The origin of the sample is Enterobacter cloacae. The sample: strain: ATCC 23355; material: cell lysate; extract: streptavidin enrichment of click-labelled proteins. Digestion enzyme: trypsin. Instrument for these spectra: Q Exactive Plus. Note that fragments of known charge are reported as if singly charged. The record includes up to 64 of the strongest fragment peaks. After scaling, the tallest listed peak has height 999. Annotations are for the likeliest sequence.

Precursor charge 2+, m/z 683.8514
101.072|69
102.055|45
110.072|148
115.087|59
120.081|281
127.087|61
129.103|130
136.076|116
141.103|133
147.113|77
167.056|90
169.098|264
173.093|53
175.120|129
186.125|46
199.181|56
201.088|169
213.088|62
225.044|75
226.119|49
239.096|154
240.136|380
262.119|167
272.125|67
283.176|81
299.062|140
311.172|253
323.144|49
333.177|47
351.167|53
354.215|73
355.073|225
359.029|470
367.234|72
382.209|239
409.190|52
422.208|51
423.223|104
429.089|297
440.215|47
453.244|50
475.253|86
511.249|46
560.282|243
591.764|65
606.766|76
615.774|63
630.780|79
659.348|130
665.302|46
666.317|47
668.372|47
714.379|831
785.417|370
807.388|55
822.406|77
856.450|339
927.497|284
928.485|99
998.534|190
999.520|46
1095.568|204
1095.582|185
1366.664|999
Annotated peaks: 102.06 (a1), 129.10 (y1-H2O), 147.11 (y1), 173.09 (a2), 201.09 (b2), 240.14 (internal AAP), 272.13 (b3), 311.17 (internal AAPA), 333.18 (y3), 351.17 (b4-H2O), 382.21 (internal PAAAA), 422.21 (b5-H2O), 440.22 (b5), 475.25 (y5), 511.25 (b6), 714.38 (y8), 785.42 (y9), 856.45 (y10), 927.50 (y11), 998.53 (y12), 1095.58 (y13)
Shortlist:
1. EAAPAAAAPAAAAS[Formyl]AK (85%)
2. something unlisted (15%)
PTMs: formylation on S14; Calculated monoisotopic mass: 1365.6888 Da; Mass error: -0.4 ppm; Intensity explained: 40%; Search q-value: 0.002; Neutral mass: 1365.688 Da; Order not fixed by the main ion series: E1-A2, P9-A11, S14-A15